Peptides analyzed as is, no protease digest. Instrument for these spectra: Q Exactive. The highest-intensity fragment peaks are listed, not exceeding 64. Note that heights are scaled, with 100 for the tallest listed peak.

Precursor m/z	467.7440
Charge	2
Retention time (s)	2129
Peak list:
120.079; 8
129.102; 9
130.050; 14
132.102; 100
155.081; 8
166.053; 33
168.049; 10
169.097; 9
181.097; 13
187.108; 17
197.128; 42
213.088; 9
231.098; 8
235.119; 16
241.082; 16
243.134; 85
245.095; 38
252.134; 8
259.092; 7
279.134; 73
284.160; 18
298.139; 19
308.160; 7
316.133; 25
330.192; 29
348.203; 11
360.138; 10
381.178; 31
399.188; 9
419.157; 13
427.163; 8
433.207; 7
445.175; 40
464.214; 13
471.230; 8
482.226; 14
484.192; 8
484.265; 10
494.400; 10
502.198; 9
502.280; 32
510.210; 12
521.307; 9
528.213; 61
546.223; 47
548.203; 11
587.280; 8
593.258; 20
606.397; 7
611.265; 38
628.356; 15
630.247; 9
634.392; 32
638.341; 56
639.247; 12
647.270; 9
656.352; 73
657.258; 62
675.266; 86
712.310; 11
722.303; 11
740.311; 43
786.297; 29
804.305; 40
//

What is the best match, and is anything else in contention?
HPLPGPGPY (95%)

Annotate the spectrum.
279.13  y2
433.21  y4
587.28  y6
235.12  b2
348.20  b3
502.28  b5
656.35  b7
330.19  b3-18
484.27  b5-18
638.34  b7-18
628.36  a7
252.13  internal PGP

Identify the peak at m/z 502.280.
The ion b5 accounts for m/z 502.280: the first 5 residues (HPLPG), charge 1+.

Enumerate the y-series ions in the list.
y2, y4 and y6.

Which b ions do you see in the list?
b2, b3, b5 and b7.